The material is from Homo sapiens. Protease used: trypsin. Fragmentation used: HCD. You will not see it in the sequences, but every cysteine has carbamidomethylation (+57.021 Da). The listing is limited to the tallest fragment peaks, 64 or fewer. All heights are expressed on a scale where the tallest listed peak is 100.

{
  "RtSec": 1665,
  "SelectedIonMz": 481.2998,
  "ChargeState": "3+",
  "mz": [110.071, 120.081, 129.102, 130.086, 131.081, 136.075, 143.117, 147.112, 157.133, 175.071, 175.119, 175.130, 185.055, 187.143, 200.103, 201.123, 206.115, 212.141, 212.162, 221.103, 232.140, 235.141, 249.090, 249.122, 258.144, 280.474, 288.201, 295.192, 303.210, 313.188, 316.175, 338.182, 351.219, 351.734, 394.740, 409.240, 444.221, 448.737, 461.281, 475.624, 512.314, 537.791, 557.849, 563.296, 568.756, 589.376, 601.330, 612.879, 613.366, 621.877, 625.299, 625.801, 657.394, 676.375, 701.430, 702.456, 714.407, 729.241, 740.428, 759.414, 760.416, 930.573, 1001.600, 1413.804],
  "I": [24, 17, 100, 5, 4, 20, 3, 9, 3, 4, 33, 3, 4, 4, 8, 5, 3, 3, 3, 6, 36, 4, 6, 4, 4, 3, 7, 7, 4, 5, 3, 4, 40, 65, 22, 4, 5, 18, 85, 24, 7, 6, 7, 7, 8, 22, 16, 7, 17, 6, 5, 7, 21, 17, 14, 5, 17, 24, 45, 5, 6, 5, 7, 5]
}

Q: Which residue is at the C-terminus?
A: Arginine, R.

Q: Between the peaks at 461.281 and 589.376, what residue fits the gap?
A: That is a gap of 128.095, so it matches lysine (K) (residue mass 128.095).

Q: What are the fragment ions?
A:
y1	175.119
AQ internal	200.103
b4-H2O 2+	212.141
y5 2+	295.192
y2	303.210
AQI internal	313.188
y6 2+	351.734
y7 2+	409.240
y4	461.281
prec-NH3 3+	475.624
b5	512.314
y10 2+	557.849
y5	589.376
y11-H2O 2+	612.879
y11-NH3 2+	613.366
y11 2+	621.877
y12 2+	657.394
y6	702.456
b7	740.428
y8	930.573
y9	1001.600

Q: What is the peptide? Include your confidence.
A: KAQIAIDIKSAKR
Confidence in the match: 0.99
Other contenders: none

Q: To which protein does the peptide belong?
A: Exosome RNA helicase MTR4 (MTREX, P42285), residues 825 to 837.